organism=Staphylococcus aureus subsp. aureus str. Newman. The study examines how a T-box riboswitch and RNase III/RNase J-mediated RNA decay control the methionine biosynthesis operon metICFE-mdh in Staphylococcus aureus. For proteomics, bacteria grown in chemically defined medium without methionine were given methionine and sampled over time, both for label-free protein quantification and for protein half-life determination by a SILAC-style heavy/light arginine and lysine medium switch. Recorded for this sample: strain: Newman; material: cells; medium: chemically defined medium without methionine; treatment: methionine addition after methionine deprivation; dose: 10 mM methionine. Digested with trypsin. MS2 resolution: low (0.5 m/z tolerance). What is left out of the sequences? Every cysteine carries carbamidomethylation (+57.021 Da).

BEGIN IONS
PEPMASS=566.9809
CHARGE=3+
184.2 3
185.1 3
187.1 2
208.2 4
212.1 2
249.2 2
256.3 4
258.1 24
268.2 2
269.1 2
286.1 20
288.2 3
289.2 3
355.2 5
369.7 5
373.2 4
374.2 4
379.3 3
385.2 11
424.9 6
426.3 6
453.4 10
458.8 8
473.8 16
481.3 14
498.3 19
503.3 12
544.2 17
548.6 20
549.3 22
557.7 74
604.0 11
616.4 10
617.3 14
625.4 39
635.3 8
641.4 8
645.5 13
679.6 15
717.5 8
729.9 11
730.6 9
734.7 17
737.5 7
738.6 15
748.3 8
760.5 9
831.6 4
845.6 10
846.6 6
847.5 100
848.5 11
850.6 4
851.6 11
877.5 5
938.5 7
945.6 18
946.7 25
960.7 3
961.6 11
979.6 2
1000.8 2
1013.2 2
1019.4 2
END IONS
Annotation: 268.2 is y_2 +LK(+8), 625.4 is y_5 +LDE, 738.6 is y_6 +I, 851.6 is y_7 +L, 426.3 is y_7++, 979.6 is y_8 +Q, 208.2 is b_2 +AK(+8), 355.2 is b_3 +F, 424.9 is b_7++, 961.6 is b_8 +L, 481.3 is b_8++, 379.3 is y_3-H2O, 737.5 is y_12-H2O++
ID: AK(+8)FSDYQLILDELK(+8) (99%)
Calculated mass: 1697.9211 Da | Share of listed intensity explained: 17% | Cleavages seen: 7 of 13 | Source protein: Uncharacterized protein (NWMN_0534, A0A0H3KB62) | Species: Staphylococcus aureus | Neutral mass: 1697.921 Da | Order not shown by the fragments: A1-K2, S4-Y6, L10-E12, L13-K14